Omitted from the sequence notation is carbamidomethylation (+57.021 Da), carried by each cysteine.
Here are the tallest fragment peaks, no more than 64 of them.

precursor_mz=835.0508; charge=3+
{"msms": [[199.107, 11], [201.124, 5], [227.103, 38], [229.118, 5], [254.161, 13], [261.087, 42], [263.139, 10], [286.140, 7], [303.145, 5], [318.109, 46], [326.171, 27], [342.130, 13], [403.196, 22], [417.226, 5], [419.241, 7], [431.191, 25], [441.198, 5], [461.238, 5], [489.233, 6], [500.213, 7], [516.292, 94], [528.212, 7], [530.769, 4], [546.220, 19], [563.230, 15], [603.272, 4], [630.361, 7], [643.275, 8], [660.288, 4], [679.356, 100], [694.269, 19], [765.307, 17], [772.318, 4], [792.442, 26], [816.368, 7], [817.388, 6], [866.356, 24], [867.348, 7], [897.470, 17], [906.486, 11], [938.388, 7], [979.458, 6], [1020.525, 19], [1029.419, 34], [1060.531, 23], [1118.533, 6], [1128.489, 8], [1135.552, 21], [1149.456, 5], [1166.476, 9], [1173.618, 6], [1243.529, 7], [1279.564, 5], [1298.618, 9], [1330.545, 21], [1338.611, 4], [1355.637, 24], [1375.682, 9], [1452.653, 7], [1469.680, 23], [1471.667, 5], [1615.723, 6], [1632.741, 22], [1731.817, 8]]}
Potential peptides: {"SDDIKPLQYISDVYTAMGDEDK": "90%"}
Mods: none | Molecular formula: C108H167N25O41S | Mass error: -6.6 ppm | Matched intensity: 20% | Bond coverage: 10 of 21 | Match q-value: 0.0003 | Source protein: TPR domain protein (PBR_1107, D8E017) | Location: 289-310 | Precursor neutral mass: 2502.131 Da
Fragment matches:
b9++ 530.769
y5 563.230
y6 694.269
y7 765.307
y8 866.356
b8 897.470
y9 1029.419
b9 1060.531
y10 1128.489
b10 1173.618
y11 1243.529
y12 1330.545
b12 1375.682

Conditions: The sample was sourced from Segatella baroniae B14. Experimental condition: strain: B14; material: cells; medium: M2-B. Protease: trypsin. Precursors were fragmented using HCD; instrument: Q Exactive HF.